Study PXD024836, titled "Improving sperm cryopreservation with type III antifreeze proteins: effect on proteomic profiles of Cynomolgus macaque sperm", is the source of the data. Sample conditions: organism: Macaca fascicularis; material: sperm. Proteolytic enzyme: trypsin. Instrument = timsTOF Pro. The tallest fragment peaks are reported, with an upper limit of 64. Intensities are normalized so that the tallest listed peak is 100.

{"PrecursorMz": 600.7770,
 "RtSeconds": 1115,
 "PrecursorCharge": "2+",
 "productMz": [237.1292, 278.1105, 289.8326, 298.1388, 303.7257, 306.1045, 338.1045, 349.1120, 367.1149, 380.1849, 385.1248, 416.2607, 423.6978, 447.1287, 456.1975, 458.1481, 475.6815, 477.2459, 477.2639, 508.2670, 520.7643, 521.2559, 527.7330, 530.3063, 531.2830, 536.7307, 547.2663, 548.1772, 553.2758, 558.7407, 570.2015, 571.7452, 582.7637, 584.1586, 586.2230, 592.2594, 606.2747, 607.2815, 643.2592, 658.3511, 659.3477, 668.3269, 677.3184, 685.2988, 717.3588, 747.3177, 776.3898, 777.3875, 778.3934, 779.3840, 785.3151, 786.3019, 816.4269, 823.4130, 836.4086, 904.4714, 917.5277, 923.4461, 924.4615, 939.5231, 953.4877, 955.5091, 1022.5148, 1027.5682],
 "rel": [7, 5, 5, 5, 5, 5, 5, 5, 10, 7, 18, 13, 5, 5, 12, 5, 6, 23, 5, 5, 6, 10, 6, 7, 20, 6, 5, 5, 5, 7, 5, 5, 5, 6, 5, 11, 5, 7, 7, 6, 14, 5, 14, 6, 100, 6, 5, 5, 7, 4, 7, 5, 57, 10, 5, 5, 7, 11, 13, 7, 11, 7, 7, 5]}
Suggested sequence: C(cam)SHVWDIAGR
Reliability: 0.99
Molecular formula: C51H77N17O15S; Mass error: -9.3 ppm; Explained intensity: 45%; Bond coverage: 6 of 9; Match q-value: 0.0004; Observed mass: 1199.539 Da; Residues whose order the peaks leave open: I7-R10
Fragment matches: b3-H2O (367.1149), b3 (385.1248), y4 (416.2607), y8++ (477.2459), y9++ (520.7643), y5 (531.2830), precursor-NH3++ (592.2594), y6 (717.3588), y7 (816.4269), y8 (953.4877), y9-H2O (1022.5148)